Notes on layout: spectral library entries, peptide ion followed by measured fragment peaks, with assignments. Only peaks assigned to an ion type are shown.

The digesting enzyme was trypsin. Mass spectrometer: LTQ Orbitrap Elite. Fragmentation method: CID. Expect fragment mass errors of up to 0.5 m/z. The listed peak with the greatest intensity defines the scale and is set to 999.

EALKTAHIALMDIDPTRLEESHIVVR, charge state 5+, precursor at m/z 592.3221
355.84; 463 (y6++)
373.30; 234 (y3)
486.30; 352 (y4)
487.44; 92 (y4 13C)
555.59; 673 (y14+++)
648.14; 380 (b12++)
675.38; 738 (y17+++)
699.03; 999 (y18+++)
718.62; 410 (y12++)
733.44; 232 (b7-H2O)
734.54; 73 (b7-H2O 13C)
751.28; 231 (b7)
753.08; 985 (b14-H2O++)
762.20; 519 (b14++)
776.26; 201 (y13++ or y20-H2O+++)
890.39; 240 (y15++)
Chance of being right: 99%

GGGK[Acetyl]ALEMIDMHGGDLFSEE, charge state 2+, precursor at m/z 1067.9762
511.21; 196 (y4)
526.32; 252 (b6)
637.34; 181 (b7-H2O)
655.36; 196 (b7)
768.34; 135 (b8-H2O)
786.31; 313 (b8)
812.84; 175 (b16++)
881.46; 173 (b9-H2O)
886.52; 487 (b17++)
899.40; 563 (b9)
900.49; 204 (b9 13C)
990.39; 261 (y9)
991.39; 139 (y9 13C)
994.72; 538 (b19++)
1010.82; 167 (y18++)
1014.54; 238 (b10)
1015.52; 166 (b10 13C)
1039.33; 136 (y19++)
1121.42; 397 (y10)
1122.38; 147 (y10 13C)
1145.55; 128 (b11)
1236.44; 999 (y11)
1237.49; 663 (y11 13C)
1282.51; 198 (b12)
1349.45; 392 (y12)
1350.54; 335 (y12 13C)
1480.50; 477 (y13)
1481.58; 453 (y13 13C)
1511.73; 183 (b15)
1512.74; 174 (b15 13C)
1609.56; 266 (y14)
1610.62; 224 (y14 13C)
1624.67; 359 (b16)
1625.65; 208 (b16 13C)
1722.73; 160 (y15)
1723.82; 158 (y15 13C)
1771.71; 382 (b17)
1772.78; 250 (b17 13C)
1793.64; 153 (y16)
Chance of being right: 99%

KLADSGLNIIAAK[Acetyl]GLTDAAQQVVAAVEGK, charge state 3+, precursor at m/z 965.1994
432.20; 287 (y4)
503.21; 264 (y5)
574.22; 276 (y6)
673.34; 246 (y7)
862.62; 355 (b17++)
898.21; 184 (b18++)
900.46; 416 (y9)
912.40; 267 (b9)
934.99; 854 (y19++)
1025.61; 175 (b10)
1028.51; 278 (y10)
1099.57; 485 (y11)
1100.41; 316 (y11 13C)
1111.29; 267 (b22++)
1160.71; 508 (b23++)
1196.60; 285 (b24++)
1231.95; 608 (b25++)
1281.51; 999 (b26++)
1285.62; 169 (y13)
1346.03; 220 (b27++)
Chance of being right: 99%